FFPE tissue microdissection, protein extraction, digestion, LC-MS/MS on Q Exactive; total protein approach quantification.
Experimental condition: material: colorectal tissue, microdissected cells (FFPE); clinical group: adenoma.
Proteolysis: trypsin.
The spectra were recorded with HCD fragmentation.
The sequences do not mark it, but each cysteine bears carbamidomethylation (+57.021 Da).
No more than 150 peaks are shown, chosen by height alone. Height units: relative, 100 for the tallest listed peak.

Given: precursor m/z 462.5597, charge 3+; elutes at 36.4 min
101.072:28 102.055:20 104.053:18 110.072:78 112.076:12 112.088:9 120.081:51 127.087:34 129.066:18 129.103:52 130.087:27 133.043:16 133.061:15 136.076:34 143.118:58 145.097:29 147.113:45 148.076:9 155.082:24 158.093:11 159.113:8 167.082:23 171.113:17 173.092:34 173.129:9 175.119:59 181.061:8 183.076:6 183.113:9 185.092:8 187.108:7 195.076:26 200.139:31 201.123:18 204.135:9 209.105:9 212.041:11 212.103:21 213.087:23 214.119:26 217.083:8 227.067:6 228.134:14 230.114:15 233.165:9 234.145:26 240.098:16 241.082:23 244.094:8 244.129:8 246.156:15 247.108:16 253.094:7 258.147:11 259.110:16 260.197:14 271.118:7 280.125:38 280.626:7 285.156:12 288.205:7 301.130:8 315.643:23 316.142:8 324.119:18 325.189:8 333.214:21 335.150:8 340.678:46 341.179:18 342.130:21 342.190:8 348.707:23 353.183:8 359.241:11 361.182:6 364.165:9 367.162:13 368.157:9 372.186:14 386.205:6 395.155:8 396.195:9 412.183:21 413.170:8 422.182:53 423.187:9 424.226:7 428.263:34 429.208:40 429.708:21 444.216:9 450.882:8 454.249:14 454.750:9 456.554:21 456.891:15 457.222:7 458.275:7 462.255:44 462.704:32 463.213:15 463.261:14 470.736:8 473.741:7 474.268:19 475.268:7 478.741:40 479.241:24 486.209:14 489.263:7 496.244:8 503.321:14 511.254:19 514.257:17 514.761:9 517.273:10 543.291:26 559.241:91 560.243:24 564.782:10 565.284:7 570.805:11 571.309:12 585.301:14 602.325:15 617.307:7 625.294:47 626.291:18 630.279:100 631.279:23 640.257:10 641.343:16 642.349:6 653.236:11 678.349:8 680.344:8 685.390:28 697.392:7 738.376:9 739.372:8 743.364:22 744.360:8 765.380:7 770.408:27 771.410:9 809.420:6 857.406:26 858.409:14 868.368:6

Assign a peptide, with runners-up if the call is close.
QETAVNIAHSCR
Estimated probability: 0.99
Alternatives: none

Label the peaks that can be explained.
a1 (101.072), imm E (102.055), imm H (110.072), imm R-NH3 (112.088), imm C(cam) (133.043), y1-NH3 (158.093), y1 (175.119), a2 (230.114), b2-H2O (240.098), b2-NH3 (241.082), y4-H2O++ (271.118), y4++ (280.125), y4++ isotope (280.626), internal-AVN (285.156), y5++ (315.643), y5++ isotope (316.142), y2 (335.150), b3-NH3 (342.130), y6++ (372.186), internal-TAVN (386.205), b4-H2O (412.183), b4-NH3 (413.170), y3 (422.182), y3 isotope (423.187), y7++ (429.208), y7++ isotope (429.708), parent-H2O+++ (456.554), parent-H2O+++ isotope (456.891), parent-H2O+++ 2nd isotope (457.222), b9-H2O++ (473.741), y8++ (478.741), y8++ isotope (479.241), b5-H2O (511.254), y9++ (514.257), y9++ isotope (514.761), y4 (559.241), y4 isotope (560.243), y10++ (564.782), y10++ isotope (565.284), b6-H2O (625.294), b6-H2O isotope (626.291), y5 (630.279), y5 isotope (631.279), b7-H2O (738.376), y6 (743.364), b8-H2O (809.420), y7 (857.406), y7 isotope (858.409)

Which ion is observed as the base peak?
m/z 630.279 is labelled y5, which refers to the last 5 residues (AHSCR), charge 1+.